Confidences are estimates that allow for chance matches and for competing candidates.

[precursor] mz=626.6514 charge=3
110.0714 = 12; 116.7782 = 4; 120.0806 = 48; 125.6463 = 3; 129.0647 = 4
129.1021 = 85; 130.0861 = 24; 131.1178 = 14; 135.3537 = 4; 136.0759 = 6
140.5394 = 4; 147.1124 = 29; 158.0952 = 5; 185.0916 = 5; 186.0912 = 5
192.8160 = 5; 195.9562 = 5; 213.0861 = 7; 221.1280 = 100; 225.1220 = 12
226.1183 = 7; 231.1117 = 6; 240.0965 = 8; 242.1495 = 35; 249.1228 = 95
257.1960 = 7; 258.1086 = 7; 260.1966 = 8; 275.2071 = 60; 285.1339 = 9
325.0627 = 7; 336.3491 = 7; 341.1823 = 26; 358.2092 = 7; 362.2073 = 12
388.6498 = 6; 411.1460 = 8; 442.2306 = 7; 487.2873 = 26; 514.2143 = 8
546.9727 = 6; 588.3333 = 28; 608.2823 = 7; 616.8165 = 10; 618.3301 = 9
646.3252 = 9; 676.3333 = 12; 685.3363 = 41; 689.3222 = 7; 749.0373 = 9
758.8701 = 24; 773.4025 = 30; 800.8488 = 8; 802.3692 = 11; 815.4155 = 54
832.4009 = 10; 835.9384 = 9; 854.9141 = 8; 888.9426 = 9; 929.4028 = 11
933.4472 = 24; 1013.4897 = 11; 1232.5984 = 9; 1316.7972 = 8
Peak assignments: 147.1124 (y1); 275.2071 (y2); 487.2873 (y4); 588.3333 (y5); 832.4009 (y7); 933.4472 (y8); 1232.5984 (y11); 685.3363 (y12²⁺); 758.8701 (y13²⁺); 815.4155 (y14²⁺); 888.9426 (y15²⁺); 249.1228 (b2); 362.2073 (b3); 646.3252 (b5); 802.3692 (b14²⁺); 129.1021 (y1-H2O); 130.0861 (y1-NH3); 257.1960 (y2-H2O); 676.3333 (y12-H2O²⁺); 231.1117 (b2-H2O); 221.1280 (a2); 185.0916 (int(PD-CO)); 213.0861 (int(PD)); 285.1339 (int(FH)); 341.1823 (int(PDK)); 442.2306 (int(TPDK)); 110.0714 (imm. H); 120.0806 (imm. F)
Peptide call: TFLFHGNKTEDTPDKK, probability 0.99
Modifications: none
Calculated monoisotopic mass: 1876.9319 Da
Bonds covered: 11 of 15
Protein match: Nuclear pore complex protein Nup50 (NUP50, Q9UKX7)
Protein's organism: Homo sapiens
Residues whose order the peaks leave open: G6-K8, E10-D11, P13-D14

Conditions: Species sampled: Homo sapiens. The experiment used HCD for fragmentation.